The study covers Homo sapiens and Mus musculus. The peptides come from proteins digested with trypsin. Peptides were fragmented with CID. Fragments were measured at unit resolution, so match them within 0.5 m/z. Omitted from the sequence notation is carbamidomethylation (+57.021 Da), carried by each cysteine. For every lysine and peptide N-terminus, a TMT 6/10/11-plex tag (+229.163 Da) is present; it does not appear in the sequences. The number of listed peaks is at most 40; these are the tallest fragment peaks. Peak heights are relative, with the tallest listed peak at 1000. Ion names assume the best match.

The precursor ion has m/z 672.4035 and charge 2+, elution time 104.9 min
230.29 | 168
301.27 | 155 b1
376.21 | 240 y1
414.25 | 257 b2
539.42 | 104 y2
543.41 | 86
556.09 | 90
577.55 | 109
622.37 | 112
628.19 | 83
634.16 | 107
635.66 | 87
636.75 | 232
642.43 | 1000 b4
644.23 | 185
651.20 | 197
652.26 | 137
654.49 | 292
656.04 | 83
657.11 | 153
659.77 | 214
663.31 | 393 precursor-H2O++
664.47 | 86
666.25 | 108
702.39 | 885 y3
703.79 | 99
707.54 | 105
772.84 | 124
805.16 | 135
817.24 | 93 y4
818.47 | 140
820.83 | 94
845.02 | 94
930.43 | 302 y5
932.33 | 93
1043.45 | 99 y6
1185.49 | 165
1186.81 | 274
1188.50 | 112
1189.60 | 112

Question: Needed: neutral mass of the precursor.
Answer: A neutral mass of 1342.792 Da follows from (m/z − 1.00728) × 2.

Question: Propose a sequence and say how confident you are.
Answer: AILDYYK (0.99)

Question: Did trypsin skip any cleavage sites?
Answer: Missed sites: 0.